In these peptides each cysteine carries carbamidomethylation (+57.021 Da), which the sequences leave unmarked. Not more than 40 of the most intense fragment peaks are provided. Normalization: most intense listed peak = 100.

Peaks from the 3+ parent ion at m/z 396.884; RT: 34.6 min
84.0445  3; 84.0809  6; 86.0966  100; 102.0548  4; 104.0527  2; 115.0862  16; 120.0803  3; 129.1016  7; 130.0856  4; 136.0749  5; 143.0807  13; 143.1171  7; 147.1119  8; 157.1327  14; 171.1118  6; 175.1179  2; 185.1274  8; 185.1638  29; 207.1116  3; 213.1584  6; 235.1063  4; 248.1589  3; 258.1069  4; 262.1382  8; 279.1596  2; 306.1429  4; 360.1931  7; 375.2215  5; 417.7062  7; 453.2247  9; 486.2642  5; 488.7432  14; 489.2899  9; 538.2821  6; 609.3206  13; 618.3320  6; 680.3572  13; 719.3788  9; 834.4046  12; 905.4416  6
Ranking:
* LVAADTEWRK: high
Theoretical neutral mass: 1187.6299 Da
Explained intensity: 75%
Backbone bonds with an ion: 8 of 9
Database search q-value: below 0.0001
Protein: Serine--tRNA ligase, cytoplasmic (SARS1, A0A671UBC4)
Position in protein: 78-87
Neutral mass: 1187.630 Da
Annotated peaks: {"imm E-H2O": 84.0445, "imm K-NH3": 84.0809, "imm L/I": 86.0966, "imm E": 102.0548, "internal AA-CO": 115.0862, "y(1)-H2O": 129.1016, "y(1)-NH3": 130.0856, "internal AA": 143.0807, "internal VA-CO": 143.1171, "y(1)": 147.1119, "internal VA": 171.1118, "a(2)": 185.1638, "b(2)": 213.1584, "internal AAD": 258.1069, "y(5)++": 360.1931, "y(6)++": 417.7062, "y(7)++": 453.2247, "y(8)++": 488.7432, "y(3)": 489.2899, "y(9)++": 538.2821, "y(4)": 618.3320, "y(5)": 719.3788, "y(6)": 834.4046, "y(7)": 905.4416}

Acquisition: Sample source (organism): Sparus aurata. Sample conditions: material: skin mucus; treatment: hypoxia. Protein digestion was performed with trypsin. MS/MS acquired on Q Exactive.